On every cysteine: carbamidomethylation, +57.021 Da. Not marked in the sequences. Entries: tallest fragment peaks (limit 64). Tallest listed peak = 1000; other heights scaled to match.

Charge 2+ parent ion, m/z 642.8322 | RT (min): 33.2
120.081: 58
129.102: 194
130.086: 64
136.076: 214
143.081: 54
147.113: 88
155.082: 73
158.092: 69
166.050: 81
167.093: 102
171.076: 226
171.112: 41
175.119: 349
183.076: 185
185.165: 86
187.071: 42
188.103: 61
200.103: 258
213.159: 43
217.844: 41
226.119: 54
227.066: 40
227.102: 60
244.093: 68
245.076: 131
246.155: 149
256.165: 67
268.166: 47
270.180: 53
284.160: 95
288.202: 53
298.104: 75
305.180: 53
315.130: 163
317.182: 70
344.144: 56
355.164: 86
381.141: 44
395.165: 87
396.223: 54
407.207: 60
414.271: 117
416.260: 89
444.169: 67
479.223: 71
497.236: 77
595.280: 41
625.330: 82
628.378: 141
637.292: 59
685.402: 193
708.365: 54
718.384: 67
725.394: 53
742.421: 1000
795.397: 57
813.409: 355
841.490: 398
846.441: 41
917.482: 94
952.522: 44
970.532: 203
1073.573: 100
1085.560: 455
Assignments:
y1	175.12
y2	288.20
y6	628.38
y7	685.40
y8	742.42
y9	841.49
y10	970.53
y11	1085.56
b2	200.10
b3	315.13
b4	444.17
y1-NH3	158.09
y8-NH3	725.39
y10-H2O	952.52
b2-NH3	183.08
b3-NH3	298.10
internal GP	155.08
internal GPA	226.12
internal DE-H2O	227.07
internal QD	244.09
internal DE	245.08
internal DEV	344.14
Call: AQDEVGGPATALR, 99%
Chemical formula: C53H89N17O20 | Matched intensity: 53% | Source protein: Collagen alpha-5(VI) chain (Col6a5, A6H584) | Location: 772-784 | Taxon: Mus musculus | Precursor neutral mass: 1283.650 Da | Order taken from the database: A1-Q2, P8-A11

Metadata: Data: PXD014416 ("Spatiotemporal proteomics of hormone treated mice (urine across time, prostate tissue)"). The sample under study is from Mus musculus. Digested with trypsin. Instrument: Q Exactive; fragmentation: HCD.